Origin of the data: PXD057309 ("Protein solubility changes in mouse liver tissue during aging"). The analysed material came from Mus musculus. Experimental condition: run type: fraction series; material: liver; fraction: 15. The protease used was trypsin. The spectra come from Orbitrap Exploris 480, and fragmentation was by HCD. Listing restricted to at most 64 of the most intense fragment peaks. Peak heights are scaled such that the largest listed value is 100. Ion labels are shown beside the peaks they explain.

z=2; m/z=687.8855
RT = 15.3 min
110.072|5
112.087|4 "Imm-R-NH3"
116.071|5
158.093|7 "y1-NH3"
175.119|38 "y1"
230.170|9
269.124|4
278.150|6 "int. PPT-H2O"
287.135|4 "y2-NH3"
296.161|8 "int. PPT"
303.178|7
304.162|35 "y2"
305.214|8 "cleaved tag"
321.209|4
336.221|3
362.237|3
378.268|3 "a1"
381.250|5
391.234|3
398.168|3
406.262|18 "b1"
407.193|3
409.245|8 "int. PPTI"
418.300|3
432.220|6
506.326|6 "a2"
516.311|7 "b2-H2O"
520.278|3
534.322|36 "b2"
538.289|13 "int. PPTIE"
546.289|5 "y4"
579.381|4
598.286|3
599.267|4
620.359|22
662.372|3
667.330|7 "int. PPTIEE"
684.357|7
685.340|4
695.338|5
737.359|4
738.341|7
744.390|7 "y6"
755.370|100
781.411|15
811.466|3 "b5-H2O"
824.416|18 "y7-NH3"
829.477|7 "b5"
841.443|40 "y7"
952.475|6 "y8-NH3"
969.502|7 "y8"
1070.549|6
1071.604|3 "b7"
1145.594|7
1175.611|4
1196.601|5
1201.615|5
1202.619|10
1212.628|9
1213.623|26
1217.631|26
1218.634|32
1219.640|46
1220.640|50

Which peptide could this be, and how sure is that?
  (tmtpro)-TQPPTIEER (prob. 99%)

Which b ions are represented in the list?
b1, b2, b5 and b7.

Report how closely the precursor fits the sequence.
Expected m/z 687.8810; deviation +6.5 ppm.

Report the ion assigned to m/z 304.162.
The signal at m/z 304.162 is annotated y2: the last 2 residues (ER), charge 1+.